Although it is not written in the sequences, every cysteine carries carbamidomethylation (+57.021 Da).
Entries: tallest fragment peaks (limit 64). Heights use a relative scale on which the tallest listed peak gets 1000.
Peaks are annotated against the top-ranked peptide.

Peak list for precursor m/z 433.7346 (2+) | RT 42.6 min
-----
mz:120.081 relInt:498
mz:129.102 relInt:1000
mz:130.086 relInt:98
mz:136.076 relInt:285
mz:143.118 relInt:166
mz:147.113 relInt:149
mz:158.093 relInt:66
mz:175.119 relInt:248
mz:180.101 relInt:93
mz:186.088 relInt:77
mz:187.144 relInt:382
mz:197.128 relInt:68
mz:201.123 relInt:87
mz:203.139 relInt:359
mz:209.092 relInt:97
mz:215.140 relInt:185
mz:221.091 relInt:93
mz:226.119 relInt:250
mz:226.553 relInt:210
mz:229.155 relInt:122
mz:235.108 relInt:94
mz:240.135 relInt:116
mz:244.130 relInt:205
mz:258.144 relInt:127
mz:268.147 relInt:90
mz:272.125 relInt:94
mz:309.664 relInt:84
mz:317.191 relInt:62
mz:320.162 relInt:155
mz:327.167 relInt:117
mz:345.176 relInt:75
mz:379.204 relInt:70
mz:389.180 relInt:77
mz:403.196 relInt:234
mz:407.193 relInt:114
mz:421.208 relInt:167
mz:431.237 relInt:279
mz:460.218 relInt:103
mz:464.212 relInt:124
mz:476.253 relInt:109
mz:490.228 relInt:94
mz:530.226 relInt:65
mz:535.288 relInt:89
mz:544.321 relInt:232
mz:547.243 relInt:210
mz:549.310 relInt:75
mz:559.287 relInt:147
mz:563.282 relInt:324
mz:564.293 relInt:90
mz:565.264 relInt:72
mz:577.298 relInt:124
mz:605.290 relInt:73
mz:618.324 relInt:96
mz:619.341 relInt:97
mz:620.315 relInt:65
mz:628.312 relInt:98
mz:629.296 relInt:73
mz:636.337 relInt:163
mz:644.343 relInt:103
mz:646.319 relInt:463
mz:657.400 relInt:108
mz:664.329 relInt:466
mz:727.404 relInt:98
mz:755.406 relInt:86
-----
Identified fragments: 203.14 [y2]; 244.13 [b2]; 407.19 [b3]; 464.21 [b4]; 563.28 [b5]; 664.33 [b6]; 226.12 [b2-H2O]; 389.18 [b3-H2O]; 646.32 [b6-H2O]; 535.29 [a5]; 636.34 [a6]; 240.14 [internal-GVT-H2O]; 258.14 [internal-GVT]; 320.16 [internal-YGV]; 421.21 [internal-YGVT]; 136.08 [immonium Y]
Top candidate: DKYGVTIA, probable, 95%
Formula: C39H63N9O13
Matched intensity: 33%
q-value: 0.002
Protein match: Serine-pyruvate aminotransferase/archaeal aspartate aminotransferase (Ferpe_0342, H9UAE0)
Position in protein: 312-319
Cleavage: one end was not made by the enzyme
Order not shown by the fragments: D1-K2, I7-A8

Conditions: Source species: Fervidobacterium pennivorans DSM 9078. Experimental condition: strain: DSM 9078; genome: CP003260. The enzyme used for digestion was trypsin. Instrument for these spectra: Orbitrap Exploris 480.